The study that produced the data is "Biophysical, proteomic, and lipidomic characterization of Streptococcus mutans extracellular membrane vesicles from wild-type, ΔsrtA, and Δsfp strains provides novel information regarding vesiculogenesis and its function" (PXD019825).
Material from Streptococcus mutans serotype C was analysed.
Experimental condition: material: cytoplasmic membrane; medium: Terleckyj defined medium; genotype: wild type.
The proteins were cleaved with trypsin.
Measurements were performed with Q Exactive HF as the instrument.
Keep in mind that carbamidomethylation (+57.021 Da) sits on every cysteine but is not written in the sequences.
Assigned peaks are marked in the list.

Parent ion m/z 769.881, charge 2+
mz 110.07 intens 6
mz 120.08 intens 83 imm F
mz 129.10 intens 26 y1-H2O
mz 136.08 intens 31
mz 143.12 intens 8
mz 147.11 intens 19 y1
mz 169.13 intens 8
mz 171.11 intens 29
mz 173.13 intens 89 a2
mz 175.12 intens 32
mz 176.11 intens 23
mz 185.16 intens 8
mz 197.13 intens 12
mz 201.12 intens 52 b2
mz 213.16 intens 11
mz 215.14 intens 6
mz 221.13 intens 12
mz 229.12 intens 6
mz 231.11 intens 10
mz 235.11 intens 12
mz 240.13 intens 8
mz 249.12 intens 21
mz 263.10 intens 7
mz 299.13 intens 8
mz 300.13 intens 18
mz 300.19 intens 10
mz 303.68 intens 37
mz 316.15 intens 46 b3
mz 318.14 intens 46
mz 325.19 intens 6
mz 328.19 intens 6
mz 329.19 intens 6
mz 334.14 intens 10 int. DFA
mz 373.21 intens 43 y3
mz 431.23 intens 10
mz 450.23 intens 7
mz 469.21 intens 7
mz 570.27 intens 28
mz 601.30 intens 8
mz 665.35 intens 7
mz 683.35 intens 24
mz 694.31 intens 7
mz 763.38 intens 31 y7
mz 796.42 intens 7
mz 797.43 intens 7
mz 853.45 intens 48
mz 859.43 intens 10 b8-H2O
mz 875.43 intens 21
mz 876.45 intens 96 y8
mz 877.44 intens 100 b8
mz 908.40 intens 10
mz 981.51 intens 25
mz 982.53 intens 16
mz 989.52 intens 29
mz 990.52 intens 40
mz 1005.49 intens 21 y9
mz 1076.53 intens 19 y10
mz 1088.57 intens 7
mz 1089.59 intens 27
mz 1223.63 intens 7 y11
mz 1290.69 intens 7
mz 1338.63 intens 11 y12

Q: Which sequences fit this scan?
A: SLDFAEITTSTPEK
Chance of being right: 0.99
Competing matches: -

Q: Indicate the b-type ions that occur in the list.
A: b2, b3 and b8.

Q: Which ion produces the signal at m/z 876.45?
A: The peak at m/z 876.45 is assigned to y8, which represents the last 8 residues (ITTSTPEK), charge 1+.

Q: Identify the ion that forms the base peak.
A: At m/z 877.44 the ion is b8, which denotes the first 8 residues (SLDFAEIT), charge 1+.